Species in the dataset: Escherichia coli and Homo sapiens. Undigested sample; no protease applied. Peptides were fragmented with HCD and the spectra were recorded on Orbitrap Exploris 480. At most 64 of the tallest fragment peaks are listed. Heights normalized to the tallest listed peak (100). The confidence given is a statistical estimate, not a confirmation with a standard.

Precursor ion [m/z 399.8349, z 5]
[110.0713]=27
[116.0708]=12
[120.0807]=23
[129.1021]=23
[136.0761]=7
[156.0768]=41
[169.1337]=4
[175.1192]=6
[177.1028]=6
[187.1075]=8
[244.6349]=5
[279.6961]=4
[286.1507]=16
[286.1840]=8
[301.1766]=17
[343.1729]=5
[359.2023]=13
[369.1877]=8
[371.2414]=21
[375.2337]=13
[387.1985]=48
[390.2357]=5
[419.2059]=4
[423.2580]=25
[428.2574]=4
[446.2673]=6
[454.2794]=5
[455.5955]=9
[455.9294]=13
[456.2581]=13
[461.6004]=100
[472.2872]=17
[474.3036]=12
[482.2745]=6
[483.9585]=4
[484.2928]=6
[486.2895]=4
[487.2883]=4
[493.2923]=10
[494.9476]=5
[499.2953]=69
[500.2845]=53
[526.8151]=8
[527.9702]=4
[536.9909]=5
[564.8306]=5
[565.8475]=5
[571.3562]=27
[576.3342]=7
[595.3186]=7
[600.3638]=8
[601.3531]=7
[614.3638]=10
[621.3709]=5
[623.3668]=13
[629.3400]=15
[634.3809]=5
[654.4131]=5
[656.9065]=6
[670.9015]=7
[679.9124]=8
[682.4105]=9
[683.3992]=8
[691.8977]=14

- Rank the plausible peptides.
  - RETLIDVARTSLRTKVH [0.99]

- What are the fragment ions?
  H immonium at 110.0713, y1 at 156.0768, b2 at 286.1507, a3 at 359.2023, b3-H2O at 369.1877, internal LRT at 371.2414, b3 at 387.1985, y10+++ at 390.2357, y11+++ at 423.2580, y12+++ at 461.6004, a4 at 472.2872, b4-H2O at 482.2745, y4 at 484.2928, y13+++ at 499.2953, b4 at 500.2845, y14+++ at 536.9909, y10-NH3++ at 576.3342, y5-NH3 at 623.3668, y11++ at 634.3809, y12++ at 691.8977
Probably co-isolated: FDRPLPVSRL [z=3] - y3 at 375.2337, b3 at 419.2059, y4 at 474.3036, y5 at 571.3562, b5 at 629.3400